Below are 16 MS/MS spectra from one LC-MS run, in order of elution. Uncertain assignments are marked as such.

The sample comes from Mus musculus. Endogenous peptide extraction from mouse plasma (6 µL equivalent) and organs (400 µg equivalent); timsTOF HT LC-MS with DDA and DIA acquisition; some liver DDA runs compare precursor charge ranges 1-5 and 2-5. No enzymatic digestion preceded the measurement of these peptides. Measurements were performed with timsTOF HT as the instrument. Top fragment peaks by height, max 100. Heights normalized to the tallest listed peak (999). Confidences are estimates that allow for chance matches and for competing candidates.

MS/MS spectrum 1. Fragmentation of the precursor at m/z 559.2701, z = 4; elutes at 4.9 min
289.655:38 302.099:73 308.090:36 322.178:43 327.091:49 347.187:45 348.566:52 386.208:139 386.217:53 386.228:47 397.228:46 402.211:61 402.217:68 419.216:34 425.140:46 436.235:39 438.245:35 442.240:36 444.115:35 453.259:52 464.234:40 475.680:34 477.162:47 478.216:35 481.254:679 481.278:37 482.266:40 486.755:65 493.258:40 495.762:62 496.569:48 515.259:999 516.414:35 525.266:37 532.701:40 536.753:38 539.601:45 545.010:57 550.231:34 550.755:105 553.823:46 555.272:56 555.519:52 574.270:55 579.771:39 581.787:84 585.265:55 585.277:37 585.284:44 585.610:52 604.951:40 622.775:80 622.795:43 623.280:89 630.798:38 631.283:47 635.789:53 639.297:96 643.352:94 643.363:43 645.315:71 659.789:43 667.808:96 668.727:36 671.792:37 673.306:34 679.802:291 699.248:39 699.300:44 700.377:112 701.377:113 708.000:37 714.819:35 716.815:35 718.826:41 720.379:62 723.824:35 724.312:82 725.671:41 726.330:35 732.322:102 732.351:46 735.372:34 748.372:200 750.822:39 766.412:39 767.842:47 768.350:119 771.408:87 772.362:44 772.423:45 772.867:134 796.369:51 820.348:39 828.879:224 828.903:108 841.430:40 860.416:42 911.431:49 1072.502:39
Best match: LNQSISQM(+15.99)AGQSCVQLSISHS, 0.60
Peaks accounted for:
386.208 → y7++
643.352 → b6
771.408 → b7
796.369 → y15++
732.351 → y14++
322.178 → y6++
723.824 → y14-NH3++

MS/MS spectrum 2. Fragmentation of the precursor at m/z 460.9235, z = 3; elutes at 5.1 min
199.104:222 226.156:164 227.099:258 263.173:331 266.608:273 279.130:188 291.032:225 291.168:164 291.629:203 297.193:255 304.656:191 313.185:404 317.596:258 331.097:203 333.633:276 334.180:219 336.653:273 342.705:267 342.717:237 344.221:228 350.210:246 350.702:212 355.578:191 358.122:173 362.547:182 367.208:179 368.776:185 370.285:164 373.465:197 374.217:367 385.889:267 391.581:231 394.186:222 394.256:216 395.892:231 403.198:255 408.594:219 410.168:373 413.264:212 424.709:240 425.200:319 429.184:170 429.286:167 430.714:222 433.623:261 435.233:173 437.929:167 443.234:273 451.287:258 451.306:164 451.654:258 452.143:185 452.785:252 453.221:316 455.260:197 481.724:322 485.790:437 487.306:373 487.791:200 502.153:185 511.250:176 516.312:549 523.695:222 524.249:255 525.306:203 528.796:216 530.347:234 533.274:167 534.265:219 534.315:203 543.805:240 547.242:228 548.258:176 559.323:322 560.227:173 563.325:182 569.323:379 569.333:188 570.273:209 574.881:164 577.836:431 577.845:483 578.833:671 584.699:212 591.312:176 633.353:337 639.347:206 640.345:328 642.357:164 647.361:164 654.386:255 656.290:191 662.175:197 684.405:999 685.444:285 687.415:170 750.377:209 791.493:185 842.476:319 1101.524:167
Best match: PEPSKSAPAPKKGS, 0.99
Peaks accounted for:
684.405 → y7
516.312 → y5
485.790 → y10++
577.836 → y12++
569.323 → y12-NH3++
633.353 → y13-H2O++
842.476 → y9
342.705 → y7++
227.099 → b2
297.193 → APK internal
424.709 → b9-NH3++
199.104 → a2
304.656 → b6-H2O++
569.333 → y6-H2O
291.168 → y3
642.357 → y13++

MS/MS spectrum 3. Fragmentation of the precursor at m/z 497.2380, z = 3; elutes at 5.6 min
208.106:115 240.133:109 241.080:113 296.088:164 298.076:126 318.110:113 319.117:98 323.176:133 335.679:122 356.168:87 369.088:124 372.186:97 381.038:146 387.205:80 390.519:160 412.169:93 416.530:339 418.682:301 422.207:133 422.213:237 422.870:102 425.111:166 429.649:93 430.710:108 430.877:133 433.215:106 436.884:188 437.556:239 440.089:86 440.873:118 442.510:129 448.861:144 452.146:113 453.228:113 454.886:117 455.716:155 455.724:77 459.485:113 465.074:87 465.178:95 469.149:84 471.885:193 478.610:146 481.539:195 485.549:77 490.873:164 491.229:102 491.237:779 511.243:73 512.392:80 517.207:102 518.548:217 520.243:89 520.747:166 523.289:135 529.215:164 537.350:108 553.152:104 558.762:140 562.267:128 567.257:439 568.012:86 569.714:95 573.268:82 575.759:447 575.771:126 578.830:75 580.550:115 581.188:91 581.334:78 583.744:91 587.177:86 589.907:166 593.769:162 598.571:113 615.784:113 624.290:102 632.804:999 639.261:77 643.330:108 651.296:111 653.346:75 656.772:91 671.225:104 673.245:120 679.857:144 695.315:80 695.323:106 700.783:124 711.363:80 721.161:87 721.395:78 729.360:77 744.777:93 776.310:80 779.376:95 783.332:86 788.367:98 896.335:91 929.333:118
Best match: QPPQEKSQDGGRY, 0.99
Peaks accounted for:
632.804 → y11++
491.237 → p-H2O+++
575.759 → y10-NH3++
567.257 → y5
323.176 → b3
422.207 → y11+++
562.267 → b5-H2O
208.106 → b2-H2O
453.228 → b8-H2O++
624.290 → y11-NH3++
520.243 → y9++
695.315 → y6
455.724 → y8++
511.243 → y9-H2O++

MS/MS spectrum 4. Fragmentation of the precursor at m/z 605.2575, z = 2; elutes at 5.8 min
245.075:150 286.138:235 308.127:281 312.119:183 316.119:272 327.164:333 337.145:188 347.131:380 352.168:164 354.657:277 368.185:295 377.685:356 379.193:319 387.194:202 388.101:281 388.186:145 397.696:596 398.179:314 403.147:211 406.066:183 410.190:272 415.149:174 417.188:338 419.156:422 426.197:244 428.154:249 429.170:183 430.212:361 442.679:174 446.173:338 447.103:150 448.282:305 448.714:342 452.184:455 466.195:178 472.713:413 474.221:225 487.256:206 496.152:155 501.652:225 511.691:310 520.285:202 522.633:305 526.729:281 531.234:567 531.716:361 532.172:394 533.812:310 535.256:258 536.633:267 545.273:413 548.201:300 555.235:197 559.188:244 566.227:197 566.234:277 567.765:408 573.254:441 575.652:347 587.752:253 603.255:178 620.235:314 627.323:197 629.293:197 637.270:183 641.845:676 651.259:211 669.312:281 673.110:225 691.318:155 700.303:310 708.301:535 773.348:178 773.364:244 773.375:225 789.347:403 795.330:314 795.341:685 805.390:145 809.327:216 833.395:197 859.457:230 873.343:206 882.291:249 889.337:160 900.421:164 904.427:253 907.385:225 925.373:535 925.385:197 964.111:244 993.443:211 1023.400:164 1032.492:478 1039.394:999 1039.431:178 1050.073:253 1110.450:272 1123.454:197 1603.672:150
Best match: VADESAANCDKS, 0.99
Peaks accounted for:
1039.394 → y10
708.301 → y7
452.184 → y4
573.254 → b6
620.235 → y6-NH3
795.330 → y8
511.691 → y10-NH3++
354.657 → y7++
1110.450 → y11
286.138 → b3
555.235 → b6-H2O
566.227 → y5
637.270 → y6

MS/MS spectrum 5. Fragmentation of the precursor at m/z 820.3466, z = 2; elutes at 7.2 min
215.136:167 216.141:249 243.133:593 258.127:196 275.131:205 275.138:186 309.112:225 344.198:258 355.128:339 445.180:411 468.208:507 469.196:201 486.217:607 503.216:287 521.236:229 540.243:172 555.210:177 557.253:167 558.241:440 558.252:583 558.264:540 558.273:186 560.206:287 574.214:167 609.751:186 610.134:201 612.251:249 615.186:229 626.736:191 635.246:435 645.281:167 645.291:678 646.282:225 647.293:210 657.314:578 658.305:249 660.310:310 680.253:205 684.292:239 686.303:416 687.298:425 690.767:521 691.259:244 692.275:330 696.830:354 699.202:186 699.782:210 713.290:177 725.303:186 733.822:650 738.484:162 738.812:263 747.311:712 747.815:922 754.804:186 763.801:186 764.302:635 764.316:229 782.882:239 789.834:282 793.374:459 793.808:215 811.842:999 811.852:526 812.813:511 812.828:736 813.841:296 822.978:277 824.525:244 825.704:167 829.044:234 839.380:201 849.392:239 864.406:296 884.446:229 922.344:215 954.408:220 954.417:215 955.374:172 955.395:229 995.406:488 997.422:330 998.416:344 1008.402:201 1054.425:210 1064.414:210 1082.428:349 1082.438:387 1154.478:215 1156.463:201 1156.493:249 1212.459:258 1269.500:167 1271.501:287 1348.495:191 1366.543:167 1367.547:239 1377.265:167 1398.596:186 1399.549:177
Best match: IEGADAEDGHSPGEQQ, 0.99
Peaks accounted for:
811.842 → p-NH3++
747.815 → b15++ isotope
747.311 → b15++
486.217 → b5
243.133 → b2
558.252 → y5
690.767 → y14-NH3++
468.208 → b5-H2O
995.406 → b10
635.246 → y12++
686.303 → b7
1082.438 → b11
738.812 → b15-NH3++
658.305 → a7
954.408 → y9
1154.478 → y11
1064.414 → b11-H2O
839.380 → y8
626.736 → y12-NH3++
275.138 → y2
609.751 → b13-H2O++
754.804 → y15-H2O++
763.801 → y15++
540.243 → y5-H2O
215.136 → a2
557.253 → b6
645.281 → y6
1269.500 → y12

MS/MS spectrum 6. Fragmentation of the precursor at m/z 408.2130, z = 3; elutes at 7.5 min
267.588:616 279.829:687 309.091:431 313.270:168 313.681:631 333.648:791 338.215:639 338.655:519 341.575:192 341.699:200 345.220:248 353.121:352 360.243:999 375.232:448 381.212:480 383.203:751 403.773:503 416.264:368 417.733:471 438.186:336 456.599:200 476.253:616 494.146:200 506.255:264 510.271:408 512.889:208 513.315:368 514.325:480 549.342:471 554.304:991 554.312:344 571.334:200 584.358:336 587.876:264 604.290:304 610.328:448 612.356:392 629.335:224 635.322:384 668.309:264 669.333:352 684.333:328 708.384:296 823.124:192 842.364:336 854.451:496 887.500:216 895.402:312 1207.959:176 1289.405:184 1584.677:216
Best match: DGVPGKDGPRGPA, 0.90
Peaks accounted for:
554.304 → b6
383.203 → y4-NH3
476.253 → y10++
854.451 → y9
669.333 → b7

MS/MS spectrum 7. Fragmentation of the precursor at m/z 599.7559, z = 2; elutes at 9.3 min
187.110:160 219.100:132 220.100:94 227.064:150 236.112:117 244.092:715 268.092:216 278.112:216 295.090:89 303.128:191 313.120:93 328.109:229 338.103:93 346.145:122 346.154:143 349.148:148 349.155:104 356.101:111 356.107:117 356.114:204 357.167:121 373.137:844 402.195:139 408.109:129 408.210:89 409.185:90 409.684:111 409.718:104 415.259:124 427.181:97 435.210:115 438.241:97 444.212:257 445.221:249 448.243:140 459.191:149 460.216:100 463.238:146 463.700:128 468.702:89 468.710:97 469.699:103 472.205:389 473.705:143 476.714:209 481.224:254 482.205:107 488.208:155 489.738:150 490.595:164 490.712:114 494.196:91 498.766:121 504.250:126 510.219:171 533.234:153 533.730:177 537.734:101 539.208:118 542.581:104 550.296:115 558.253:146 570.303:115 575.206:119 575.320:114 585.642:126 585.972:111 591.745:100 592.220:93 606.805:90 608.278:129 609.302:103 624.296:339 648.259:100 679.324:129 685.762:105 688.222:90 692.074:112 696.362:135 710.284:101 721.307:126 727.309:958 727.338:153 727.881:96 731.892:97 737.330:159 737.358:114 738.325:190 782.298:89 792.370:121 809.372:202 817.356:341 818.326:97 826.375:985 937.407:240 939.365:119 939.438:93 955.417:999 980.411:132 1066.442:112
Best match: DQEVCKNYAE, 0.99
Peaks accounted for:
955.417 → y8
826.375 → y7
727.309 → y6
373.137 → b3
244.092 → b2
472.205 → b4
817.356 → b7
624.296 → y5
444.212 → a4
445.221 → VCKN internal
937.407 → y8-H2O
278.112 → NY internal
533.730 → y9-NH3++
533.234 → y9-H2O++
227.064 → b2-NH3
349.148 → NYA internal
346.154 → CKN internal
219.100 → y2
980.411 → b8
575.206 → b5
356.107 → b3-NH3
490.712 → b8++
1066.442 → y9-NH3
482.205 → b8-NH3++
469.699 → y8-NH3++
710.284 → y6-NH3
409.185 → b7++

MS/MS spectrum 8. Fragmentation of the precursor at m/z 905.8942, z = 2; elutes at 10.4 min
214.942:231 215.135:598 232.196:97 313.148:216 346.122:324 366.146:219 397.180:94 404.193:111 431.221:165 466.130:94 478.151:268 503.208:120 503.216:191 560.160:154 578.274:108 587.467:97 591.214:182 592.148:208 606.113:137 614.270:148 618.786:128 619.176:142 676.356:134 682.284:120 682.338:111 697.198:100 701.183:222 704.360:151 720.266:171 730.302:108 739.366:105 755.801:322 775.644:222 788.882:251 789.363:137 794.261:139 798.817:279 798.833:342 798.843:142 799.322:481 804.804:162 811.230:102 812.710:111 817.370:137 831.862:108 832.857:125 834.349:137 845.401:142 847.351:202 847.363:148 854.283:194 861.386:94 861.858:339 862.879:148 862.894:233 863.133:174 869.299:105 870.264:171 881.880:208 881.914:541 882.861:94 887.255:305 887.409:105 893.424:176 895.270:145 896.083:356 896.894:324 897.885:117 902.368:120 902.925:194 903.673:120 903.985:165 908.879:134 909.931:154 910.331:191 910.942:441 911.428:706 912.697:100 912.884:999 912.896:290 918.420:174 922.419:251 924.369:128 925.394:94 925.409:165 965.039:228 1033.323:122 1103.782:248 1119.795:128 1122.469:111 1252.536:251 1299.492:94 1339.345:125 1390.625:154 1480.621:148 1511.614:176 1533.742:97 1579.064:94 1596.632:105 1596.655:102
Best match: SPQQHSSGDPTEEESPV, 0.90
Peaks accounted for:
215.135 → y2
799.322 → b15++ isotope
896.894 → p-H2O++
798.817 → b15++
313.148 → b3
847.351 → b16++
431.221 → y4
1480.621 → y14-H2O
924.369 → b9
682.284 → b13-NH3++
1122.469 → b11
578.274 → b5
887.409 → y8
1596.632 → b15

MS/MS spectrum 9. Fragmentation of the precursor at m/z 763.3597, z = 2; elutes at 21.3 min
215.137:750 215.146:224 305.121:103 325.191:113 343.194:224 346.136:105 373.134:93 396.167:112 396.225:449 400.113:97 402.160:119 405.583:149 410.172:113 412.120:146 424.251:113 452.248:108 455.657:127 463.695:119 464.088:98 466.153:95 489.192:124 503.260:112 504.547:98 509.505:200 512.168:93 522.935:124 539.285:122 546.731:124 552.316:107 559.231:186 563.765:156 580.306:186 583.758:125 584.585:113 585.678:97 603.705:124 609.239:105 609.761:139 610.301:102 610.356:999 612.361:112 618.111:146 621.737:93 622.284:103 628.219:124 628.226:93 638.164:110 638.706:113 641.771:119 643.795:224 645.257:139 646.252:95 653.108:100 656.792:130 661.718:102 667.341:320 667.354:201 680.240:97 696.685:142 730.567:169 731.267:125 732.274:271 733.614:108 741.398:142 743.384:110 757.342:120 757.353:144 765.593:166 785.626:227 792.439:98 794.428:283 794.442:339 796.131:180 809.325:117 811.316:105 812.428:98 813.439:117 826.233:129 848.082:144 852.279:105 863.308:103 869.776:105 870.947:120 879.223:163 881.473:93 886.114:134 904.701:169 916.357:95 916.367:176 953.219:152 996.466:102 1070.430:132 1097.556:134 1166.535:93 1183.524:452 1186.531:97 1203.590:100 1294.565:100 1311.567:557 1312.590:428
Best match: NEEGAGSSPSPGLQPV, 0.90
Peaks accounted for:
610.356 → y6
215.137 → y2
1311.567 → b14
1183.524 → b13
396.225 → PGLQ internal
794.442 → y8
732.274 → b8
343.194 → y3
580.306 → PSPGLQ internal
916.367 → b10
645.257 → b7
1070.430 → b12
628.219 → b7-NH3
452.248 → PSPGL internal
811.316 → b9-H2O
1294.565 → b14-NH3
373.134 → b3
881.473 → y9

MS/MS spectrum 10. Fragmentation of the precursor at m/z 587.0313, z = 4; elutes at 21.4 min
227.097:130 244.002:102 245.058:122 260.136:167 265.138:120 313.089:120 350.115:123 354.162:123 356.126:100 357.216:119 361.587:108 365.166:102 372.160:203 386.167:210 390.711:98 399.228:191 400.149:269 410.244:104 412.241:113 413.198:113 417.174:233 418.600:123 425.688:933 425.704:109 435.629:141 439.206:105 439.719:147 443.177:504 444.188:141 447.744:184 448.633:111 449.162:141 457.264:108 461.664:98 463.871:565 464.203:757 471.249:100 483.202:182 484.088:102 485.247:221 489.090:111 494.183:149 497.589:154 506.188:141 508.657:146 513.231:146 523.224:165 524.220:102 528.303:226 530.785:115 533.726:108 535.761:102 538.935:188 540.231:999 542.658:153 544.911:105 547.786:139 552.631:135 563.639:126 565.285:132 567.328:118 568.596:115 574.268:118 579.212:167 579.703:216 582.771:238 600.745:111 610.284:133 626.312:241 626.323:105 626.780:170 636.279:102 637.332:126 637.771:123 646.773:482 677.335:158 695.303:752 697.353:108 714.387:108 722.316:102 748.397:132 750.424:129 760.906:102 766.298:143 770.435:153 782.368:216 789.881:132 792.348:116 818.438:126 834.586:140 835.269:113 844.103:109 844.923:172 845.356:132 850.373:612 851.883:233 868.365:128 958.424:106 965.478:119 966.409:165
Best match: WTELLAKNPPETDPTEHTEH, 0.99
Peaks accounted for:
540.231 → PPETD internal
425.688 → y7++
464.203 → y12+++ isotope
695.303 → y12++
850.373 → y7
463.871 → y12+++
443.177 → PETD internal
646.773 → y11++
582.771 → p-NH3++++
417.174 → b3
851.883 → y15++
782.368 → p+++
386.167 → y3
483.202 → y8++
260.136 → a2
523.224 → y4
637.771 → y11-H2O++
457.264 → TELL internal
533.726 → y9++
714.387 → b6

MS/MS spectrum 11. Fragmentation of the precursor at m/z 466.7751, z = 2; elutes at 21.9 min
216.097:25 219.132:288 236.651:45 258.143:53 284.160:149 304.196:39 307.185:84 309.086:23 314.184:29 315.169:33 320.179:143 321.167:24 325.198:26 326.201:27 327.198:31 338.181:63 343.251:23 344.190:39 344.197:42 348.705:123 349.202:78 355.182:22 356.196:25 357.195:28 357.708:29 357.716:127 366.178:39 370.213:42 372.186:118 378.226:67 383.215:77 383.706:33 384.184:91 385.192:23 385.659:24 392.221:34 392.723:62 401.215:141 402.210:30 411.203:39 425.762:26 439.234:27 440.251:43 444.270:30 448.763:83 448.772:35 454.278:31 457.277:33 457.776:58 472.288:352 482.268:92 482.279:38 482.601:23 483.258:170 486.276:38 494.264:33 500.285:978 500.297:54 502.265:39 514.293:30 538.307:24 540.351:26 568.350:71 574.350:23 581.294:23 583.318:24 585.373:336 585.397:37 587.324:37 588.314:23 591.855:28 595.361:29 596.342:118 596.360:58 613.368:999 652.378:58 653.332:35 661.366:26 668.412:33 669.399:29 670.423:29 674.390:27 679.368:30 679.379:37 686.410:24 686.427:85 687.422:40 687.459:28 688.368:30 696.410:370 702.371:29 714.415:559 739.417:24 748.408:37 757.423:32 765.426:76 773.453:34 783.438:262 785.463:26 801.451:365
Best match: KGTNVITSL, 0.95
Peaks accounted for:
613.368 → b6
500.285 → b5
714.415 → b7
696.410 → b7-H2O
801.451 → b8
472.288 → a5
585.373 → a6
219.132 → y2
783.438 → b8-H2O
483.258 → b5-NH3
320.179 → y3
401.215 → b4
348.705 → b7-H2O++
596.342 → b6-NH3
372.186 → GTNV internal
482.268 → b5-H2O
384.184 → b4-NH3
307.185 → b6++
349.202 → b7-NH3++
457.776 → p-H2O++
773.453 → a8
392.221 → b8-H2O++
315.169 → TNV internal
357.708 → b7++
595.361 → b6-H2O
216.097 → TN internal

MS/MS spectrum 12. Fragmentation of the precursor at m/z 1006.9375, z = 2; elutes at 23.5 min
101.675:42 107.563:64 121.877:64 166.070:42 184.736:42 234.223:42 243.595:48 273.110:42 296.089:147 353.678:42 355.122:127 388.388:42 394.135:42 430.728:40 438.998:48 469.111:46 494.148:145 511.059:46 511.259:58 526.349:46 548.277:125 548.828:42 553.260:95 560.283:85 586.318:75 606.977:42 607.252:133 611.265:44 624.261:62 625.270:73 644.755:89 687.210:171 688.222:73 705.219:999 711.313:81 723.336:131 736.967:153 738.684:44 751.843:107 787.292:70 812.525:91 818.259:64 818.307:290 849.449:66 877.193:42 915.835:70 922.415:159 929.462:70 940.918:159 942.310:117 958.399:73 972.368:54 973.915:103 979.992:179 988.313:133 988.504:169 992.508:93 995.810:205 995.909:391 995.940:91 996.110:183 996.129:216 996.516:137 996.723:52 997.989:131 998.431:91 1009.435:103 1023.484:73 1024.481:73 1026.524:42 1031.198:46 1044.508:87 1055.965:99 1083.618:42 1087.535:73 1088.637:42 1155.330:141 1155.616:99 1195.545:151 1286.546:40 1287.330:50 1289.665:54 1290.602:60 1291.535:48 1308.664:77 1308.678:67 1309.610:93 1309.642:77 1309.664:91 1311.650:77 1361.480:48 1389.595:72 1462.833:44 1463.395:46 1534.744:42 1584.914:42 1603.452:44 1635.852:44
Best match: EHDLEVAQTTALPDEDDD, 0.90
Peaks accounted for:
705.219 → y6
818.307 → y7
687.210 → y6-H2O
922.415 → b8
1195.545 → b11
723.336 → b6
998.431 → p-NH3++
1308.664 → b12
1023.484 → b9
1024.481 → b9 isotope
1389.595 → y13
624.261 → b5
972.368 → y9-H2O

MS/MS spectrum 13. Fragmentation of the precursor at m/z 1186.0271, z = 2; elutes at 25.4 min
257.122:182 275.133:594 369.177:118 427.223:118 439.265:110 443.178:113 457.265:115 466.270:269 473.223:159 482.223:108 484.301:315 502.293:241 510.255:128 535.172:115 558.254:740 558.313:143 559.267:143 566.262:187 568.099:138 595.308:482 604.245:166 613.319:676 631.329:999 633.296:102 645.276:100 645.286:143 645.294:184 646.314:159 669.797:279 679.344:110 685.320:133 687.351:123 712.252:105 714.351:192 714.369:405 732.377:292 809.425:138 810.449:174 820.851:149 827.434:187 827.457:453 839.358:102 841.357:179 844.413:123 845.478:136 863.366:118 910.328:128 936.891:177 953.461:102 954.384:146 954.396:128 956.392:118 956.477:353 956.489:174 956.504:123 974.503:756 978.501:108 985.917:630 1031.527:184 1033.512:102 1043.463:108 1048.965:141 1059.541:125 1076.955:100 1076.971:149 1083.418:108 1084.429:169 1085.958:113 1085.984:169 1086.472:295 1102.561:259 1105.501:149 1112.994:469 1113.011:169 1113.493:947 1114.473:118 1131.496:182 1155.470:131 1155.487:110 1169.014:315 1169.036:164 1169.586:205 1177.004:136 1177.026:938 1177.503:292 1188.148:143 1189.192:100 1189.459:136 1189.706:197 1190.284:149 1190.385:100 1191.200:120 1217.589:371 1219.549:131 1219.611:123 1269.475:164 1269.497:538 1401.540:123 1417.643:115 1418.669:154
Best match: LSSLTETIEGADAEDGHSPGEQQ, 0.99
Peaks accounted for:
631.329 → b6
1113.493 → b22++ isotope
1177.026 → p-H2O++
974.503 → b9
558.254 → y5
613.319 → b6-H2O
985.917 → y19++
275.133 → y2
1269.497 → y12
1112.994 → b22++
827.457 → b8-H2O
714.369 → b7-H2O
1217.589 → b12
732.377 → b7
1177.503 → p-NH3++
1102.561 → b11
502.293 → b5
1031.527 → b10
257.122 → y2-H2O
956.489 → b9-H2O
1085.984 → y21++
473.223 → ETIE internal
1076.971 → y21-H2O++
645.286 → y6
1048.965 → b21++
845.478 → b8
954.396 → y9
1417.643 → b14
1083.418 → y10
839.358 → y8

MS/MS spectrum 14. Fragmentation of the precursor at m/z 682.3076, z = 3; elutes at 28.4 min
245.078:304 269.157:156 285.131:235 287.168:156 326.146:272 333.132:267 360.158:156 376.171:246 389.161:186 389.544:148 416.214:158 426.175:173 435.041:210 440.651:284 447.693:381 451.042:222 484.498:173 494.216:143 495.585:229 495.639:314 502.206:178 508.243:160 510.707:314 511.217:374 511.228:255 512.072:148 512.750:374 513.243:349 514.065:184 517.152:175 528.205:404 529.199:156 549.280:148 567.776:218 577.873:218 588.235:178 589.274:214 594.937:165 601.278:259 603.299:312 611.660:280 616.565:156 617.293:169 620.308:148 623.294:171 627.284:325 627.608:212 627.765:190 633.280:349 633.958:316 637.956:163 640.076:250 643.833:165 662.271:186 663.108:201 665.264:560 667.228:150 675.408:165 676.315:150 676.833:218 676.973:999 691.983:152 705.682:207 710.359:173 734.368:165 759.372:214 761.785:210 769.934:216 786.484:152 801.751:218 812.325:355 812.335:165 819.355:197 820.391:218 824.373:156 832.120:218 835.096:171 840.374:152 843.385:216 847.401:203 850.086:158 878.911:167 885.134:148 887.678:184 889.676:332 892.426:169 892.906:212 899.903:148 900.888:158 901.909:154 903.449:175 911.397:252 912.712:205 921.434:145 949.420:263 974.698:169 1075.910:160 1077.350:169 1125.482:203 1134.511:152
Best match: FPDGTKEMDIVFHEHQD, 0.99
Peaks accounted for:
665.264 → y5
528.205 → y4
447.693 → y7-NH3++
511.217 → b9++
512.750 → y8++
513.243 → VFHE internal
633.280 → y16+++
245.078 → y2-NH3
333.132 → y5++
949.420 → y16++
911.397 → y7
843.385 → y14++
759.372 → b13++
502.206 → b9-H2O++
617.293 → b11++
892.426 → b15++
812.335 → y6
416.214 → GTKE internal
900.888 → y15++
360.158 → b3
1134.511 → b10
676.315 → p-H2O+++

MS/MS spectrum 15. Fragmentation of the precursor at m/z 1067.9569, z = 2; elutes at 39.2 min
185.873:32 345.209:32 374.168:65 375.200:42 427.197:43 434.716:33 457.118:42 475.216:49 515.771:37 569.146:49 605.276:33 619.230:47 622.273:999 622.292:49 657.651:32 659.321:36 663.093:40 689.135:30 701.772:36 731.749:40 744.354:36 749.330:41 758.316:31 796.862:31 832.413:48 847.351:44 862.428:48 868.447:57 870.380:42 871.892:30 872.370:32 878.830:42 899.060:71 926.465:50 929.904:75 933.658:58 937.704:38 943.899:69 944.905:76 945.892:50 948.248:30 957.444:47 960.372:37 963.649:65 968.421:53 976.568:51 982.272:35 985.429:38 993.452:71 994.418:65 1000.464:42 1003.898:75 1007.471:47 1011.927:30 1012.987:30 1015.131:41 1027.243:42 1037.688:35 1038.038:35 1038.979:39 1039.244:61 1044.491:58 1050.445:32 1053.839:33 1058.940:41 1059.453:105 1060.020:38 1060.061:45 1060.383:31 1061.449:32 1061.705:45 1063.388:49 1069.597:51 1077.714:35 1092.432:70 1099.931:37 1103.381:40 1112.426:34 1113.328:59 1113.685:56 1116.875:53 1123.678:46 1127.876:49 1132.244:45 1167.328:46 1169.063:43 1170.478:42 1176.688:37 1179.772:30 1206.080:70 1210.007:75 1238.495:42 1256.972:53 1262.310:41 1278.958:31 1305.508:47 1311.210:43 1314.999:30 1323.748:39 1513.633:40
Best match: IMGHYDENMPDPLPEFTE, 0.90
Peaks accounted for:
622.273 → y5
1059.453 → p-NH3++
943.899 → b16++
374.168 → PEF internal
994.418 → b17++
1044.491 → y9
945.892 → y16++
475.216 → PEFT internal
832.413 → y7
870.380 → b15++
1170.478 → b10-H2O
1058.940 → p-H2O++
1513.633 → b13
985.429 → b17-H2O++
960.372 → b8
796.862 → b14-H2O++

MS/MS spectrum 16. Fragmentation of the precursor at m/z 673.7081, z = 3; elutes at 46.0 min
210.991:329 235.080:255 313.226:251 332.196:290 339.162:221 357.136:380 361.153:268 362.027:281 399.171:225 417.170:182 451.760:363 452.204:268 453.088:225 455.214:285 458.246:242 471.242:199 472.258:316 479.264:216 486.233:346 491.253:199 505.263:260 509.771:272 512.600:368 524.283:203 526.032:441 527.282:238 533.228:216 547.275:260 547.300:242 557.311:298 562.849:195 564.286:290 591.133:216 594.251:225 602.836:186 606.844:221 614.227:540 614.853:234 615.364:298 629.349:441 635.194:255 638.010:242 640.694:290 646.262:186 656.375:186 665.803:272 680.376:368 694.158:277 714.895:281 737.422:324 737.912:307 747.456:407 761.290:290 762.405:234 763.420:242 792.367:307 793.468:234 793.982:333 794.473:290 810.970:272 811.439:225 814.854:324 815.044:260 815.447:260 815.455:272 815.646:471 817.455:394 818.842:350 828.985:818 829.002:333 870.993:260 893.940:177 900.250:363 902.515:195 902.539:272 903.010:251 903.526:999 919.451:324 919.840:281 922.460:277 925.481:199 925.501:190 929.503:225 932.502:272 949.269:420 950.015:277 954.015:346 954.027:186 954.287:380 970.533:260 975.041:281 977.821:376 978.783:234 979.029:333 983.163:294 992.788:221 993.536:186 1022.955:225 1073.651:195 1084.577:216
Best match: TNFAILMQVVPLKLTHGH, 0.90
Peaks accounted for:
828.985 → y15++
680.376 → y12++
451.760 → y8++
919.451 → b8
564.286 → y5
547.275 → b5
614.853 → y11++
793.468 → y14++
902.515 → y8
417.170 → b4-NH3